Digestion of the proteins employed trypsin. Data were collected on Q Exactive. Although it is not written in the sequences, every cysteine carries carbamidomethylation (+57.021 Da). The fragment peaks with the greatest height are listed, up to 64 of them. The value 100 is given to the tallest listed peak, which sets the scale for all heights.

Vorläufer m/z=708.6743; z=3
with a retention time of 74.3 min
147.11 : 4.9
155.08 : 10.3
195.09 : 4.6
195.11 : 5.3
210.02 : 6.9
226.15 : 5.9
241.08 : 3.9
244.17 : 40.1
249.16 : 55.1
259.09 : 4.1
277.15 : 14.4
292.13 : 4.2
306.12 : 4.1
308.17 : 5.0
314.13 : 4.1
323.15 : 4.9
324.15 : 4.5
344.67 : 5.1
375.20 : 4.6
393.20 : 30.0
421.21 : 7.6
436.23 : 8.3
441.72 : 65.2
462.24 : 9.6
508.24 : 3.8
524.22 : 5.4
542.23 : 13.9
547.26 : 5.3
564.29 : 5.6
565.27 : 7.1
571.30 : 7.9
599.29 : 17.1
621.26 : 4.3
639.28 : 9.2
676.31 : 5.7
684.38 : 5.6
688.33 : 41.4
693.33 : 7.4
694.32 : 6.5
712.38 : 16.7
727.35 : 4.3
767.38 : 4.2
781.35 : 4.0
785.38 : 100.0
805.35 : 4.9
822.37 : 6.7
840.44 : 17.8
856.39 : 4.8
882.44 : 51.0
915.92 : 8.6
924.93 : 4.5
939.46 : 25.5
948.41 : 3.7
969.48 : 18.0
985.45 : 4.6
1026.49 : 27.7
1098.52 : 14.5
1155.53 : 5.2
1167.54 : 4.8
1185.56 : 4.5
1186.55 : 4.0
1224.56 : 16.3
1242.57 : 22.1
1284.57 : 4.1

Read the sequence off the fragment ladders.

The uncharged mass of the precursor at m/z 708.6743 (3+) is 2123.001 Da.

Take water plus a proton (19.018) as the start and read the y series from the C-terminus:
y1 147.11: +128.09 = K
y2 244.17: +97.06 = P
y3 375.20: +131.03 = M
y ion 688.33: +313.13 = residues not identified by this step
y ion 785.38: +97.05 = P
y ion 882.44: +97.06 = P
y ion 939.46: +57.02 = G
y ion 1026.49: +87.03 = S
y ion 1155.53: +129.04 = E
y ion 1284.57: +129.04 = E
MH+ minus the last y ion: 839.44 = residues not identified by this step

The b series goes from the N-terminus, and its starting value is a proton (1.007):
b2 277.15: +276.14 = a gap (could be L/I + Y, in either order)
b4 462.24: +185.09 = a gap (could be A + N, or G + Q, in either order)
b5 599.29: +137.05 = H
b6 712.38: +113.09 = L/I
b7 840.44: +128.06 = Q
b8 969.48: +129.04 = E
b9 1098.52: +129.04 = E
b10 1185.56: +87.04 = S
b11 1242.57: +57.01 = G

What the steps support is {276.14}{185.09}HLQEESGPP{313.13}MPK; they leave the rest open. L = Leu or Ile.

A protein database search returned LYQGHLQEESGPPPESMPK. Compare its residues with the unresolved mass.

LY accounts for the 276.14 gap (calc. 276.147).
QG accounts for the 185.09 gap (calc. 185.080).
PES accounts for the 313.13 gap (calc. 313.127).
Calculated mass 2122.999 Da; observed 2123.001 Da.

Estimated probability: 99%
Labelled peaks:
- y7, 785.38
- y8++, 441.72
- a2, 249.16
- y8, 882.44
- y6, 688.33
- y2, 244.17
- y7++, 393.20
- y10, 1026.49
- y9, 939.46
- b11, 1242.57
- b8, 969.48
- b7, 840.44
- b5, 599.29
- b6, 712.38
- b11-H2O, 1224.56
- b9, 1098.52
- b2, 277.15
- internal PPESM, 542.23
- internal GP, 155.08
- b4, 462.24
- internal PPPESM, 639.28
- y17-NH3++, 915.92
- internal QGHL, 436.23
- a5, 571.30
- internal PPPE, 421.21
- y2-H2O, 226.15
- a6, 684.38
- internal PP, 195.11
- y11, 1155.53
- y6++, 344.67
- internal GHL, 308.17
- internal QGH, 323.15
- y1, 147.11
- b10-H2O, 1167.54
- y3, 375.20
- internal GH, 195.09
- internal PPE, 324.15
- b10, 1185.56
- internal YQ, 292.13
- b14++, 767.38
- y12, 1284.57
- internal EE, 259.09
- internal PES, 314.13
- internal EE-H2O, 241.08
- internal PPPES, 508.24